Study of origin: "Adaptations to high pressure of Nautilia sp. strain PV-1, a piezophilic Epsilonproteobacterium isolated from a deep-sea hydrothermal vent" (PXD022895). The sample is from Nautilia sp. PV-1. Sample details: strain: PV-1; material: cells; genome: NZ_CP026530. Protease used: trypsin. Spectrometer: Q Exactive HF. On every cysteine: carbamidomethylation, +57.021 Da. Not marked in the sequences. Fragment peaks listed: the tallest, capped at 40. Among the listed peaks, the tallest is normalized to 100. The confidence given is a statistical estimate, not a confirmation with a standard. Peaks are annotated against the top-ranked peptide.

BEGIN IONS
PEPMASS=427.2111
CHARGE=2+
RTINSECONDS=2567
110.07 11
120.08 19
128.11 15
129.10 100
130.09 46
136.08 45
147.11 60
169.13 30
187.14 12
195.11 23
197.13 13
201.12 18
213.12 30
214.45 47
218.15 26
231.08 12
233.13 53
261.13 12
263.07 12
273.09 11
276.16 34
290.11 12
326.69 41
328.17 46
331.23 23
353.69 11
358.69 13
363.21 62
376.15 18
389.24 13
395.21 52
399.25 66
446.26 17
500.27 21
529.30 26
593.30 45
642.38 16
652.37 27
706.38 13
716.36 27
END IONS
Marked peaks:
y1: 147.11
y2: 218.15
y3: 331.23
y4: 446.26
y5: 593.30
y6: 706.38
y6++: 353.69
b2: 261.13
y1-H2O: 129.10
y1-NH3: 130.09
y2-NH3: 201.12
y5-CH4SO: 529.30
y6-CH4SO: 642.38
b2-CH4SO: 197.13
a2: 233.13
precursor-CH4SO++: 395.21
LM(+15.99)D internal: 376.15
Assignment: M(+15.99)LM(+15.99)DLAK, firm, 99%
Mods: oxidation on M1 and oxidation on M3
Chemical formula: C35H64N8O12S2
Precursor error: -1.0 ppm
Bonds covered: 6 of 6
Protein: Methyl-accepting chemotaxis sensory transducer (NAMH_0537, B9L8J5)
Protein positions: 358-364
Observed mass: 852.408 Da
Stretches of unproven order: none